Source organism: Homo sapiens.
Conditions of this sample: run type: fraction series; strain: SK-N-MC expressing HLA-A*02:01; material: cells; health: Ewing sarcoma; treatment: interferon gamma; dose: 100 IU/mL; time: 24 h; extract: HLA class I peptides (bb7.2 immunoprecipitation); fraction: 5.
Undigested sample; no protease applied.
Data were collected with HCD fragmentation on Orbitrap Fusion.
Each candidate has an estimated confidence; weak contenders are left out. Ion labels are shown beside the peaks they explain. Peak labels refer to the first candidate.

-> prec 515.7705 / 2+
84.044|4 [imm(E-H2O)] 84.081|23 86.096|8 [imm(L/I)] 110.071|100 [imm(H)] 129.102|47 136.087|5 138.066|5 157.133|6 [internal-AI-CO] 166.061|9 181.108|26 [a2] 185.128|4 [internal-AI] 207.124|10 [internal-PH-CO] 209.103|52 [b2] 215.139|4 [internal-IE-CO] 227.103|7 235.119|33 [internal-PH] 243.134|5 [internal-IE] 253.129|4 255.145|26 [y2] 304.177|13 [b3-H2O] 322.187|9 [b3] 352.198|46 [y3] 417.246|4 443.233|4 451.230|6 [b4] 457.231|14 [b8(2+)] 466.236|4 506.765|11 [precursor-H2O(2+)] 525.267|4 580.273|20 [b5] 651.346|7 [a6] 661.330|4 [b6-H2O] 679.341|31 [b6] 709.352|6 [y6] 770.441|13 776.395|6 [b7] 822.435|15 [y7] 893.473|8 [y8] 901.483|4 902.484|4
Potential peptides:
1) HAIEEVPHV (99%)
Mods: none
Chemical formula: C46H71N13O14
Mass error: +2.0 ppm
Explained intensity: 77%
Taxon: Homo sapiens
Precursor neutral mass: 1029.526 Da